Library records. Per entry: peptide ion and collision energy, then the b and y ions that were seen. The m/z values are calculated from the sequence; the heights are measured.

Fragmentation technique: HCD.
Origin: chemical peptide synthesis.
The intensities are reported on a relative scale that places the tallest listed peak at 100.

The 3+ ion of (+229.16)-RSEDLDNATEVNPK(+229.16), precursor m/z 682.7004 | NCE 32
1) 237.17, 16 <y2^2>
2) 294.19, 4 <y3^2>
3) 301.68, 2 <b3^2>
4) 359.19, 20 <b4^2>
5) 376.28, 23 <y1>
6) 386.27, 2 <b1>
7) 415.73, 2 <b5^2>
8) 473.25, 52 <b6^2>
9) 473.33, 100 <y2>
10) 530.27, 25 <b7^2>
11) 565.79, 27 <b8^2>
12) 587.37, 41 <y3>
13) 616.31, 23 <b9^2>
14) 680.83, 77 <b10^2>
15) 686.44, 19 <y4>
16) 717.37, 7 <b4>
17) 730.36, 22 <b11^2>
18) 787.39, 23 <b12^2>
19) 815.48, 10 <y5>
20) 916.53, 7 <y6>
21) 945.48, 9 <b6>
22) 987.57, 1 <y7>
23) 1059.53, 3 <b7>
24) 1101.61, 3 <y8>
25) 1130.56, 3 <b8>
26) 1231.61, 1 <b9>
27) 1360.65, 6 <b10>
28) 1459.72, 1 <b11>
29) 1573.79, 1 <y12>

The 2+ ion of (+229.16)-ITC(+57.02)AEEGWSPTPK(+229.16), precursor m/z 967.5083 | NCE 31
1) 343.25, 26 <b1>
2) 376.28, 8 <y1>
3) 444.30, 11 <b2>
4) 473.33, 100 <y2>
5) 574.38, 4 <y3>
6) 604.33, 11 <b3>
7) 671.43, 54 <y4>
8) 675.37, 9 <b4>
9) 758.46, 31 <y5>
10) 804.41, 19 <b5>
11) 933.45, 26 <b6>
12) 944.54, 9 <y6>
13) 990.48, 22 <b7>
14) 1001.56, 18 <y7>
15) 1130.60, 9 <y8>
16) 1176.56, 26 <b8>
17) 1259.65, 6 <y9>
18) 1263.59, 31 <b9>
19) 1330.68, 5 <y10>
20) 1461.69, 17 <b11>
21) 1490.71, 5 <y11>
22) 1591.76, 12 <y12>

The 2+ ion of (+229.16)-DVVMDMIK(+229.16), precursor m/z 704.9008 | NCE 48
1) 345.20, 100 <b1>
2) 376.28, 23 <y1>
3) 444.27, 40 <b2>
4) 489.36, 6 <y2>
5) 543.33, 19 <b3>
6) 620.40, 6 <y3>
7) 674.37, 4 <b4>
8) 735.43, 2 <y4>
9) 789.40, 21 <b5>
10) 866.47, 1 <y5>
11) 920.44, 2 <b6>

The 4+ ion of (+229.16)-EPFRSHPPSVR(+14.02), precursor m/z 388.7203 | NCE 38
1) 189.13, 19 <y1>
2) 236.65, 17 <y4^2>
3) 285.17, 17 <y5^2>
4) 288.20, 3 <y2>
5) 359.21, 30 <b1>
6) 375.24, 22 <y3>
7) 380.22, 28 <b4^2>
8) 423.74, 11 <b5^2>
9) 456.27, 8 <b2>
10) 472.29, 100 <y4>
11) 492.27, 21 <b6^2>
12) 569.34, 11 <y5>
13) 597.33, 12 <y10^2>
14) 603.33, 7 <b3>
15) 846.47, 4 <b5>